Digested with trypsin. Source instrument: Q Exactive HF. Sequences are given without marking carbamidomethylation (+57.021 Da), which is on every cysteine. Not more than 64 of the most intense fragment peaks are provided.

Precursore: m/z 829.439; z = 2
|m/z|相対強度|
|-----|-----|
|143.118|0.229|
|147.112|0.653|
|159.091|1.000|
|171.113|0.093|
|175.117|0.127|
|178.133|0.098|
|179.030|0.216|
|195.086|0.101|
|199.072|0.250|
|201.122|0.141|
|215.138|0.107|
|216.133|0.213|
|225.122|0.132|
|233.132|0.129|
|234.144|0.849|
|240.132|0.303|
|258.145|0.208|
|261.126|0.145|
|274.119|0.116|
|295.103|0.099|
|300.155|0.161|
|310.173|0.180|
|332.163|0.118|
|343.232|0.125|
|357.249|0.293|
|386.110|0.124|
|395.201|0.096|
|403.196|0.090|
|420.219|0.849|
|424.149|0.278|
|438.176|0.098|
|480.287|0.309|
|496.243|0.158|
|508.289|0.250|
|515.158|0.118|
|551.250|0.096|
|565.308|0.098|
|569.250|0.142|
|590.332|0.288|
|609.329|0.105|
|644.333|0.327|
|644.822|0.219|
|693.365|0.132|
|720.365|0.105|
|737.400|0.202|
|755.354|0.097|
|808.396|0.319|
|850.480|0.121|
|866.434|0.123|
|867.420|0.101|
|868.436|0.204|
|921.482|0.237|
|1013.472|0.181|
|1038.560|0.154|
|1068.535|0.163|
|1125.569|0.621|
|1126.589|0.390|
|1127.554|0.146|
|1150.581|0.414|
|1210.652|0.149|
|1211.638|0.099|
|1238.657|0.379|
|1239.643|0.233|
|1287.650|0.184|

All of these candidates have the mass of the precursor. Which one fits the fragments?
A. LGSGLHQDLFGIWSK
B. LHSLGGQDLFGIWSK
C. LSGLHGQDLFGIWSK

It is C, LSGLHGQDLFGIWSK.

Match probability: 99%
Peak assignments: imm. W (159.091), y2 (234.144), y3 (420.219), y1 (147.112), b11 (1125.569), y10 (1150.581), b12 (1238.657), y11++ (644.333), b8 (808.396), b3-H2O (240.132), y5 (590.332), b5 (508.289), b9 (921.482), int(GL-CO) (143.118), y2-H2O (216.133), b3 (258.145), y6 (737.400), y11 (1287.650), b10 (1068.535), a12 (1210.652), b2 (201.122), b7 (693.365), y7 (850.480), int(WS) (274.119), y6-NH3 (720.365), int(HG) (195.086), int(HGQD) (438.176), b6 (565.308), int(SGLH) (395.201), int(GL) (171.113), y3-NH3 (403.196)